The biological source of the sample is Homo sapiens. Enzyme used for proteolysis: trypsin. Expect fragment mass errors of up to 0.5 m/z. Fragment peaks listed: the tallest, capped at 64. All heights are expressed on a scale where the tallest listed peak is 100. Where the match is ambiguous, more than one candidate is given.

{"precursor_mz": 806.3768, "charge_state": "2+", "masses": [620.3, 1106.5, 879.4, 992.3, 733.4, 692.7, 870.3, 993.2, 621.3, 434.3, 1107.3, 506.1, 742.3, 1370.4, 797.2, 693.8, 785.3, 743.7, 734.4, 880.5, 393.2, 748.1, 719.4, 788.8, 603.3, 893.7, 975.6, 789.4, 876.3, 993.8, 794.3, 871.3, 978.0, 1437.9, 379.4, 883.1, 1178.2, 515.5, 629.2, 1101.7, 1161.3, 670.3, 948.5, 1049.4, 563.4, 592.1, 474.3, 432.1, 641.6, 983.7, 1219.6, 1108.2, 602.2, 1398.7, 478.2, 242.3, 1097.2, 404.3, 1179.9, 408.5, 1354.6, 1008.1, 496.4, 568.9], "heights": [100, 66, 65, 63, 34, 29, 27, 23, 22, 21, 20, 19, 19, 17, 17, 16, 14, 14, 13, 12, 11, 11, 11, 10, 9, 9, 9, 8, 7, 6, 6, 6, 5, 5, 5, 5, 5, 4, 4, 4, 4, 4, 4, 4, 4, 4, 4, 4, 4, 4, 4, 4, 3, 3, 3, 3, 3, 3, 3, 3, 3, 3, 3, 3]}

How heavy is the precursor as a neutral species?
It is 1610.739 Da, since (m/z − 1.00728) × 2 gives that value.

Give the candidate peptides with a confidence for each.
KLC(+47.98)LNIC(+57.02)VGESGDR (confidence 90%)

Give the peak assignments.
242.3 b(2); 393.2 b(3); 434.3 y(4); 478.2 a(4); 506.1 b(4); 563.4 y(5); 603.3 b(5)-NH3; 620.3 y(6) or b(5); 719.4 y(7); 733.4 b(6); 734.4 b(6) M+1; 742.3 y(13)(2+); 797.2 precursor-H2O(2+); 876.3 b(7)-NH3; 879.4 y(8); 880.5 y(8) M+1; 975.6 b(8)-NH3 or y(9)-NH3; 992.3 y(9); 993.2 y(9) M+1; 1049.4 b(9); 1106.5 y(10); 1107.3 y(10) M+1; 1219.6 y(11); 1370.4 y(12)

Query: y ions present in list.
y4, y5, y7, y8, y9, y10, y11, y12 and y13.